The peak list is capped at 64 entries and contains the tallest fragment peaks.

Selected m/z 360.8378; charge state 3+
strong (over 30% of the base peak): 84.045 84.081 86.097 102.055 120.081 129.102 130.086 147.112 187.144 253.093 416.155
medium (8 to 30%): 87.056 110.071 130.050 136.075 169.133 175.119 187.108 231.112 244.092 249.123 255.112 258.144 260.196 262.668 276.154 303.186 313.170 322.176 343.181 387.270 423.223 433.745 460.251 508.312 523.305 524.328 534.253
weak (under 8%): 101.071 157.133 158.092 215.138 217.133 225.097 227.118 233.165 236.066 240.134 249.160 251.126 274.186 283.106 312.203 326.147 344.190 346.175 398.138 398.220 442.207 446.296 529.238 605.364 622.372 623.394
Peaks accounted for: imm(L/I) 86.10, b3 416.16, imm(F) 120.08, b2 253.09, y1 147.11, y1-18 129.10, imm(K-17) 84.08, imm(E) 102.06, y1-17 130.09, imm(E-18) 84.05, y2-18 258.14, y3 423.22, imm(Y) 136.08, y4-18 534.25, imm(H) 110.07, y2 276.15, b4 529.24, a2 225.10
Peptide call: DHYLEFEK
Reliability: 0.99
Also possible: none found
Mods: none
Calculated mass: 1079.4924 Da
Bond coverage: 6 of 7
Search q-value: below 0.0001
Species: Mus musculus
Observed mass: 1079.492 Da
Residues the ladder does not order: D1-H2

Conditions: The sample derives from Mus musculus. Sample conditions: material: whole brain; genotype: wild type (Grb2 fl/fl control). enzyme=trypsin. MS/MS on Q Exactive Plus, fragmentation by HCD.